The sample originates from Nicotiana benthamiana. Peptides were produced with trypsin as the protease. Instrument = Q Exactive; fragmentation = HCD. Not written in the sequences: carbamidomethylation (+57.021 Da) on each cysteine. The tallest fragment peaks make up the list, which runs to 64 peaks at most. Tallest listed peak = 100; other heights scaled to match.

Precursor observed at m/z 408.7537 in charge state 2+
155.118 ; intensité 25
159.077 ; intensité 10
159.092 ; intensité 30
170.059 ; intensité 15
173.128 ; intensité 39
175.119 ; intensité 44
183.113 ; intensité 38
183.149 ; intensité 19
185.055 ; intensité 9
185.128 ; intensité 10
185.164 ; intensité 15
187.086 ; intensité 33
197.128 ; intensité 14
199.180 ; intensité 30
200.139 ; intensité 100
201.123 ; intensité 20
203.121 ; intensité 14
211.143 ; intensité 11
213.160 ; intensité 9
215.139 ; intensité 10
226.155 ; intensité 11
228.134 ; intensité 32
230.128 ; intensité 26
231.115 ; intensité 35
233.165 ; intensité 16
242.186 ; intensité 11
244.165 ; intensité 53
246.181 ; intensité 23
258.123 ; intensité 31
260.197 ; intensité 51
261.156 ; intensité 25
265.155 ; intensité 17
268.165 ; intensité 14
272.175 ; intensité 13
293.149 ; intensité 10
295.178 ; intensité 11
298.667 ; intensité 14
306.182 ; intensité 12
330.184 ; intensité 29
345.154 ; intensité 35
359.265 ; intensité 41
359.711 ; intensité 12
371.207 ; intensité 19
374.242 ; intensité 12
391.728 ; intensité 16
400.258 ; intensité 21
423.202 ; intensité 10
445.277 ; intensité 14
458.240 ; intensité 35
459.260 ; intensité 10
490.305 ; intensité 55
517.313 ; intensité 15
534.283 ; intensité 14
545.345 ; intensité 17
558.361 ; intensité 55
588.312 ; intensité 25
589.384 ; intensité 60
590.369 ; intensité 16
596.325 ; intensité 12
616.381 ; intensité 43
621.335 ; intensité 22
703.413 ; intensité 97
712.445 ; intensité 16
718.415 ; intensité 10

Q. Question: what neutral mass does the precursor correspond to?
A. The calculation (m/z − 1.00728) × 2 returns 815.493 Da.

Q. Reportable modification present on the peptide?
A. No modifications to list.

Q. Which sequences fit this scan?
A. {"NLVMVLK": "95%"}

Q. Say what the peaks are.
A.
a2 200.14
y4 490.31
y2 260.20
y3 359.27
b4 458.24
b2 228.13
int. VMV 330.18
y2-H2O 242.19